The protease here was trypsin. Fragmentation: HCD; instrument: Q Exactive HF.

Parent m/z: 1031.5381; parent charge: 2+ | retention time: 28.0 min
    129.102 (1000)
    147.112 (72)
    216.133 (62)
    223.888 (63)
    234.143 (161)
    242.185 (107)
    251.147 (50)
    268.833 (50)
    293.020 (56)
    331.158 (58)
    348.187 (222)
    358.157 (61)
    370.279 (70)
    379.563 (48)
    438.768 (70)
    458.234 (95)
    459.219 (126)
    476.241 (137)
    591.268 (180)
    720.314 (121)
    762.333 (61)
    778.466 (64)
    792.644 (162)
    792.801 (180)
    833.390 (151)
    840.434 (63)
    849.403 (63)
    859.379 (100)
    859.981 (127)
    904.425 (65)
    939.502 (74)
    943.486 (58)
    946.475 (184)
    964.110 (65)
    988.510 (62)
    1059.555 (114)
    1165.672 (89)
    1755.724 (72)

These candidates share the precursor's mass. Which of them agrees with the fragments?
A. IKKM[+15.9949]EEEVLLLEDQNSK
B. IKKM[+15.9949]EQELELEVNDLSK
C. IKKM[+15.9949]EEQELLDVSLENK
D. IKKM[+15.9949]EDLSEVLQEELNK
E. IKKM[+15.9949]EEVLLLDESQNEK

Choice A (IKKM[+15.9949]EEEVLLLEDQNSK).

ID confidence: 0.99
Assigned peaks: y1 (147.112); y2 (234.143); y3 (348.187); y4 (476.241); y5 (591.268); y6 (720.314); y7 (833.390); y8 (946.475); y9 (1059.555); b2 (242.185); b3 (370.279); b7 (904.425); y1-H2O (129.102); y2-H2O (216.133); y3-NH3 (331.158); y4-H2O (458.234); y4-NH3 (459.219); b7-CH4SO (840.434); b8-CH4SO (939.502); b10-CH4SO (1165.672); int(EEV) (358.157)